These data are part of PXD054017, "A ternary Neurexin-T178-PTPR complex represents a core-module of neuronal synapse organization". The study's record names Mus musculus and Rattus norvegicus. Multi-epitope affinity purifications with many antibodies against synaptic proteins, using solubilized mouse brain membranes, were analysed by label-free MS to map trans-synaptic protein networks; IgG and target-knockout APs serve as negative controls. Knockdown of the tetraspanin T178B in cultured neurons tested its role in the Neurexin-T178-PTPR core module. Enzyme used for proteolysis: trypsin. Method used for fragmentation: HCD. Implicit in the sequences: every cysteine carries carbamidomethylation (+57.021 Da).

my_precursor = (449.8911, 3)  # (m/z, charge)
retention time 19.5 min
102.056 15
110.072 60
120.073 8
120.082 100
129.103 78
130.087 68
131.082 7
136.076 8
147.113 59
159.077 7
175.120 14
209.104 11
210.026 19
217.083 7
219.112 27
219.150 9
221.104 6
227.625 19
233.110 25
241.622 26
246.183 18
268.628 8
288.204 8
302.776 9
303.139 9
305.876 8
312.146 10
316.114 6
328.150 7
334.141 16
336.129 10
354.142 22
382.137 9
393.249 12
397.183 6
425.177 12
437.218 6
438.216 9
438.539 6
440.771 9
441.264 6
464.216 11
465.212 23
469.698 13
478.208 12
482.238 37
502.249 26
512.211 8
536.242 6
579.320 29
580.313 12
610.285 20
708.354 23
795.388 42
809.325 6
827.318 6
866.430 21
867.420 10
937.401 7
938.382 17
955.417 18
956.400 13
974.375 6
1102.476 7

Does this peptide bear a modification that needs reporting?
The answer is no.

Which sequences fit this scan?
KSEHASEGEFVK
Confidence: 99%

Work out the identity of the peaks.
102.06 [imm(E)], 110.07 [imm(H)], 120.08 [imm(F)], 129.10 [y1-H2O], 130.09 [y1-NH3], 131.08 [internal AS-CO], 147.11 [y1], 159.08 [internal AS], 209.10 [internal HA], 217.08 [internal SE], 233.11 [b4-NH3²⁺], 241.62 [b4²⁺], 246.18 [y2], 268.63 [b5-NH3²⁺], 312.15 [b6-NH3²⁺], 316.11 [internal EGE], 328.15 [b3-NH3], 334.14 [internal GEF], 354.14 [internal SEH], 393.25 [y3], 425.18 [internal SEHA], 465.21 [b4-NH3], 469.70 [b9-NH3²⁺], 478.21 [b9²⁺], 482.24 [b4], 502.25 [y9²⁺], 536.24 [b5-NH3], 579.32 [y5], 610.29 [y11²⁺], 708.35 [y6], 795.39 [y7], 866.43 [y8], 937.40 [b9-H2O], 938.38 [b9-NH3], 955.42 [b9], 1102.48 [b10]

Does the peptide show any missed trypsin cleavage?
The chain stayed uncut after K1, which makes 1.

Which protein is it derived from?
Basigin (Bsg, P26453, Rattus norvegicus), residues 228 to 239.